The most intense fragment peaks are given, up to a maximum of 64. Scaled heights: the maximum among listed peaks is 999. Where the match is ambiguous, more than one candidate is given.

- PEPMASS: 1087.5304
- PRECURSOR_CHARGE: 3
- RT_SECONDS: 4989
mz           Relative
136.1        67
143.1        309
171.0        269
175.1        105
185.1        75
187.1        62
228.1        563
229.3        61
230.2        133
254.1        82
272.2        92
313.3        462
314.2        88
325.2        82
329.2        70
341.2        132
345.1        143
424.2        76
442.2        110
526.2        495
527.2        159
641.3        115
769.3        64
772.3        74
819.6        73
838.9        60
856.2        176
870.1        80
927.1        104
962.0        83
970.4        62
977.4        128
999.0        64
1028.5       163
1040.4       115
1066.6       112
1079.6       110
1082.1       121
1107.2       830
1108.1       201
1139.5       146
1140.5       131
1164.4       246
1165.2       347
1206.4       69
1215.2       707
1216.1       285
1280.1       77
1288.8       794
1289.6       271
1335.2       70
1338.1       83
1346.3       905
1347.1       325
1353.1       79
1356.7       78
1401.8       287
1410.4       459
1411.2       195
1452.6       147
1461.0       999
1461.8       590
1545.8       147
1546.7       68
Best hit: VAGITQDFTDGTTTNTGRGLDVAISQN[Deamidated]GFFR - 95%
Modified residues: deamidation on N27
Chemical formula: C140H218N40O50
Theoretical neutral mass: 3259.5745 Da
Mass error: -1.6 ppm
Bond coverage: 20 of 30
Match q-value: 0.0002
Precursor neutral mass: 3259.569 Da
Stretches of unproven order: V1-A2, G11-T13, G17-D21, A23-I24, G28-F30
Labelled peaks:
175.1 → y1
526.2 → y4
641.3 → y5
769.3 → y6
856.2 → y7
1040.4 → y9
1139.5 → y10
819.6 → y15++
870.1 → y16++
927.1 → y17++
977.4 → y18++
1107.2 → y21++
1164.4 → y22++
1215.2 → y23++
1288.8 → y24++
1346.3 → y25++
1410.4 → y26++
1461.0 → y27++
1545.8 → y29++
171.0 → b2
228.1 → b3
341.2 → b4
442.2 → b5
424.2 → b5-H2O
143.1 → a2
527.2 → y4 isotope
1140.5 → y10 isotope

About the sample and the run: The enzyme used for digestion was trypsin. Acquisition: HCD on Orbitrap Fusion. The fragment scans are low resolution (about ±0.5 m/z).